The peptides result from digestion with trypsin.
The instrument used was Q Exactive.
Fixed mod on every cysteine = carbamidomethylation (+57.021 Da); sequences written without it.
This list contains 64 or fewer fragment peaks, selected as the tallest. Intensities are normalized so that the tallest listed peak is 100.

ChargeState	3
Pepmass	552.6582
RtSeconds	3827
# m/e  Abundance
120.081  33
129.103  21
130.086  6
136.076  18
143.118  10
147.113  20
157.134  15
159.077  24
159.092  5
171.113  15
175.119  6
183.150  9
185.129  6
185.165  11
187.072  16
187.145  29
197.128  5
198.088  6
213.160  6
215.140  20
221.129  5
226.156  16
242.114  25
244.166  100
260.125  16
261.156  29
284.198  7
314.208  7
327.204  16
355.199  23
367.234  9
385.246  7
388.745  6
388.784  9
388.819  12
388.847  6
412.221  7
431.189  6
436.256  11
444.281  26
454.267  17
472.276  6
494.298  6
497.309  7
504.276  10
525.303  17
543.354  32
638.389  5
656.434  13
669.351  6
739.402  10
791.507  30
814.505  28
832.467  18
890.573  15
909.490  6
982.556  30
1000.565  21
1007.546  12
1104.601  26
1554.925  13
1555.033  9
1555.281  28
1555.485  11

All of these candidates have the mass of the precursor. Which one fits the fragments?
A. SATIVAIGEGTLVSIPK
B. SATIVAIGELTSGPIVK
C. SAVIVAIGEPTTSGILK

A = SATIVAIGEGTLVSIPK.

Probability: 0.99
Fragment annotation: 129.103 y1-H2O, 130.086 y1-NH3, 143.118 int. VA-CO, 147.113 y1, 157.134 int. AI-CO, 159.077 b2, 171.113 int. VA, 185.129 int. AI, 185.165 int. IV-CO, 187.072 int. GE, 187.145 int. TI-CO, 197.128 int. TI-H2O, 213.160 int. IV, 215.140 int. TI, 226.156 y2-H2O, 242.114 b3-H2O, 244.166 y2, 260.125 b3, 284.198 int. IVA, 314.208 int. TIV, 355.199 b4-H2O, 385.246 int. ATIV, 444.281 y4, 454.267 b5-H2O, 472.276 b5, 525.303 b6-H2O, 543.354 y5, 638.389 b7-H2O, 656.434 y6, 814.505 y8, 982.556 y10-H2O, 1000.565 y10